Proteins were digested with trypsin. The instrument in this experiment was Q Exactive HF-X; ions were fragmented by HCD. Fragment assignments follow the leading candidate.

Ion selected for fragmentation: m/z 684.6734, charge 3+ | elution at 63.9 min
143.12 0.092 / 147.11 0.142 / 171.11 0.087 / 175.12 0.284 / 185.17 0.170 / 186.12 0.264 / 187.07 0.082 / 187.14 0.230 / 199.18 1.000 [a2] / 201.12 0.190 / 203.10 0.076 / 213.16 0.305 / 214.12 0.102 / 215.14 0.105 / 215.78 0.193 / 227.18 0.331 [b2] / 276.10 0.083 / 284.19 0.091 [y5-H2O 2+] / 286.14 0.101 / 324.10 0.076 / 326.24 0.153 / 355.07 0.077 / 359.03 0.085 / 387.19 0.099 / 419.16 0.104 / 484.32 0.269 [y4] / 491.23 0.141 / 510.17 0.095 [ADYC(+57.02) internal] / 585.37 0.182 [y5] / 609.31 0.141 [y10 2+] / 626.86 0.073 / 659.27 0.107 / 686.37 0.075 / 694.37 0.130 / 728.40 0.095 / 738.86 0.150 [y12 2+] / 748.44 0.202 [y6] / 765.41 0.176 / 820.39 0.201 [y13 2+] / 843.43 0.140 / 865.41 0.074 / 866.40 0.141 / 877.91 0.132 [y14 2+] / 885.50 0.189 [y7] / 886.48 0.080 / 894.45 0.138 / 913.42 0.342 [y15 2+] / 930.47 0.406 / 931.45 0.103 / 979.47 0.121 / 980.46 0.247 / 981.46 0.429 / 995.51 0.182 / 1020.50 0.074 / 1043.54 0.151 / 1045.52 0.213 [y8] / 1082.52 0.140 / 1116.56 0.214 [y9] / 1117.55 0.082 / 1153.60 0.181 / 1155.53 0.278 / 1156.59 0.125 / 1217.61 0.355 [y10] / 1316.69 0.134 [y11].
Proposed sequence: LIADYC(+57.02)VTAC(+57.02)HYTPVVR(+14.02), probability 30%